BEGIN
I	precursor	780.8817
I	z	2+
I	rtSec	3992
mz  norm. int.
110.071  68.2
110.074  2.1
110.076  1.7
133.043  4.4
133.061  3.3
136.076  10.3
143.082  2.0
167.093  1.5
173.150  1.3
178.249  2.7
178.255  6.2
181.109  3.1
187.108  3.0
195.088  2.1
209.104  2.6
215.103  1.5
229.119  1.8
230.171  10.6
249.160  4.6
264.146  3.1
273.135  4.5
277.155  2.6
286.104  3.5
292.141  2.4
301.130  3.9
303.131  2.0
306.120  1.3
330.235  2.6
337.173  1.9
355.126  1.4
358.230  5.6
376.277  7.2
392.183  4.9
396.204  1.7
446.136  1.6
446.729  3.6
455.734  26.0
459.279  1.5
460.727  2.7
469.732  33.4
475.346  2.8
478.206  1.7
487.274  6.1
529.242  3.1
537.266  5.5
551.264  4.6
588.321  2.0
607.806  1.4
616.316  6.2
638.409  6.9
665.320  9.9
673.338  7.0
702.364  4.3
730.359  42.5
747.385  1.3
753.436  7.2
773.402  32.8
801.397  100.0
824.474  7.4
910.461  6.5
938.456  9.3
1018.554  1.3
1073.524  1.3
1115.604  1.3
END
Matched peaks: 801.40: b6, 110.07: imm H, 730.36: b5, 469.73: b7^2, 773.40: a6, 230.17: tag ion, 136.08: imm Y, 665.32: b10^2, 938.46: b7, 673.34: b4, 910.46: a7, 616.32: b3, 487.27: b2, 358.23: b1, 392.18: internal-YLD, 249.16: internal-YL-CO, 551.26: b8^2, 273.14: internal-HY-CO, 702.36: a5, 301.13: internal-HY, 133.06: y1, 181.11: internal-AH-CO, 529.24: internal-HYLD, 460.73: b7-H2O^2, 209.10: internal-AH, 277.16: internal-YL, 330.24: a1, 588.32: a3, 229.12: internal-LD, 459.28: a2, 215.10: y2-NH3, 607.81: b9^2
Sequences that fit: {"(tmt)-QEEGGAHYLDVN": "99%"}
Elemental formula: C64[13C]4H102N17[15N]O24
Monoisotopic mass: 1559.7419 Da
Intensity explained: 77%
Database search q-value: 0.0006
From protein: Dihydropteroate synthase DHPS (Dhaf_2792, B8FX97)

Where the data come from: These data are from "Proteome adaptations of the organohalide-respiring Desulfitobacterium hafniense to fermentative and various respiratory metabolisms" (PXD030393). Sample source (organism): Desulfitobacterium hafniense DCB-2. Digestion of the proteins employed trypsin. The spectra come from Orbitrap Fusion Lumos, and fragmentation was by HCD.